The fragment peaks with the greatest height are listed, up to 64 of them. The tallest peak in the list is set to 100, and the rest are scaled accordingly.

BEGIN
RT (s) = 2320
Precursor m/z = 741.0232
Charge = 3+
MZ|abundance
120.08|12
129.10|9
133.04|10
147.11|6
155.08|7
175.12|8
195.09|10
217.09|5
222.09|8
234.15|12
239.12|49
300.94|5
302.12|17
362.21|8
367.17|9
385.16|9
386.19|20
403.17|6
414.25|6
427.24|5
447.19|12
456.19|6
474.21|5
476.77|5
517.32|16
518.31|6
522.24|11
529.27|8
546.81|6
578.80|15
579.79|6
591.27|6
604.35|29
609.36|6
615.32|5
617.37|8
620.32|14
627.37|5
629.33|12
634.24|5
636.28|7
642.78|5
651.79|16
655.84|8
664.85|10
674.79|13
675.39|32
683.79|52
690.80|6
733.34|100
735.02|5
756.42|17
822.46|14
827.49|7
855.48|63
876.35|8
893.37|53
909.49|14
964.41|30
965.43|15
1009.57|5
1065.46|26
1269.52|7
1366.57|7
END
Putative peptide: THFKLEVPGM(ox)TAC(cam)PNC(cam)GASK (prob. 0.99)
Modifications: oxidation on M10, carbamidomethylation on C13 and carbamidomethylation on C16; Elemental formula: C93H149N27O30S3; Calculated monoisotopic mass: 2220.0126 Da; Intensity explained: 74%; Protein: Large ribosomal subunit protein bL32 (rpmF, A0A1D2KPS4); Neutral mass: 2220.048 Da
Fragment matches: {"immonium F": 120.08, "y1-H2O+": 129.10, "immonium C(cam)": 133.04, "y1+": 147.11, "internal-PG": 155.08, "y2+": 234.15, "b2+": 239.12, "internal-PGM(ox)": 302.12, "y4+": 362.21, "y7++": 367.17, "b3+": 386.19, "internal-PGM(ox)T": 403.17, "y8++": 447.19, "internal-PGM(ox)TA": 474.21, "b8++": 476.77, "y5+": 522.24, "b10++": 578.80, "b5-H2O+": 609.36, "b11-H2O++": 620.32, "b5+": 627.37, "b11++": 629.33, "internal-PGM(ox)TAC(cam)": 634.24, "y6+": 636.28, "y13-CH4SO++": 651.79, "b12-H2O++": 655.84, "b12++": 664.85, "y13-H2O++": 674.79, "y13++": 683.79, "y7+": 733.34, "prec-H2O+++": 735.02, "b6+": 756.42, "a7+": 827.49, "b7+": 855.48, "y8+": 893.37, "y9+": 964.41, "b9+": 1009.57, "y10+": 1065.46, "y12+": 1269.52, "y13+": 1366.57}
Further peaks fit a co-eluting peptide: IGANHNDATATDESFASGTAIR, charge 3, m/z 740.36; its peaks: y1+ 175.12, y5+ 517.32, y6+ 604.35, y8+ 822.46, y9+ 909.49

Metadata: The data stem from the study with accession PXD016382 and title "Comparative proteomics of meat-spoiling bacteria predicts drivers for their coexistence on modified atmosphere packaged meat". Conditions of this sample: material: bacterial cells; medium: meat simulation medium; time: exponential growth phase. Digestion: trypsin. Spectra were acquired by HCD fragmentation; the instrument was Q Exactive HF-X.